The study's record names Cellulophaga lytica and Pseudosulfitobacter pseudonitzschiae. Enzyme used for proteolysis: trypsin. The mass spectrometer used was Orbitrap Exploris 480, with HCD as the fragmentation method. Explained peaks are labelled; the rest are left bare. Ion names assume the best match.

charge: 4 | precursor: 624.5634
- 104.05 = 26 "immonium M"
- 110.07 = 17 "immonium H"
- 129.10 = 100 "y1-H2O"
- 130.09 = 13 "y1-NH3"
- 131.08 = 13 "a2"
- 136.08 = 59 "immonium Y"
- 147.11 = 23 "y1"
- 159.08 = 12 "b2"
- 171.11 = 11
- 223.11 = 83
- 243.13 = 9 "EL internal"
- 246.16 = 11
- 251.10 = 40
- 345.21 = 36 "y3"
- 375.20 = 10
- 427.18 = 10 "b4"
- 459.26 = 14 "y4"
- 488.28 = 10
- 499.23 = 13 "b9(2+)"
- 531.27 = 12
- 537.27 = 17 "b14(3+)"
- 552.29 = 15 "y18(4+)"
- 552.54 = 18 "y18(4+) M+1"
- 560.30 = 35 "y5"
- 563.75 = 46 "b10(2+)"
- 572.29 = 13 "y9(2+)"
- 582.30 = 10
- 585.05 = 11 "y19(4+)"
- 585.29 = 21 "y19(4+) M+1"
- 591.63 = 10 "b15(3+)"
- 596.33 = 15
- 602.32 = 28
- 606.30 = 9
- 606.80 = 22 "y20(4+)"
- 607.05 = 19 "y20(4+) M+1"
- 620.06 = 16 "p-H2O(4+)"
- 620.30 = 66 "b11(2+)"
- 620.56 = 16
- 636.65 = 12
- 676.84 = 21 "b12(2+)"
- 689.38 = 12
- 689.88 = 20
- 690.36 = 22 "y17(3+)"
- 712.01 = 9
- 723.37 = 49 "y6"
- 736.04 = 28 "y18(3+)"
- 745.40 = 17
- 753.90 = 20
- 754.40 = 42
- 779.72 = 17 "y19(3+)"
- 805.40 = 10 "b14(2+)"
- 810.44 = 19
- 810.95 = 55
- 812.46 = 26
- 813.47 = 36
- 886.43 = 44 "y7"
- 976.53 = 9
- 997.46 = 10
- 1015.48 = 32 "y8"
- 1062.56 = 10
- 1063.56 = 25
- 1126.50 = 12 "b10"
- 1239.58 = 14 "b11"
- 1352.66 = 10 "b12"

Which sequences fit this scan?
1. ASMHIDRADELLKEYYTNPTK (confidence 99%)
Apparently also in the isolation window: SYIESVKSYPLNIEAR/3 at m/z 623.67, with y2 246.16, b2 251.10, y3 375.20, y4 488.28, y5 602.32, y7 812.46, y9 1062.56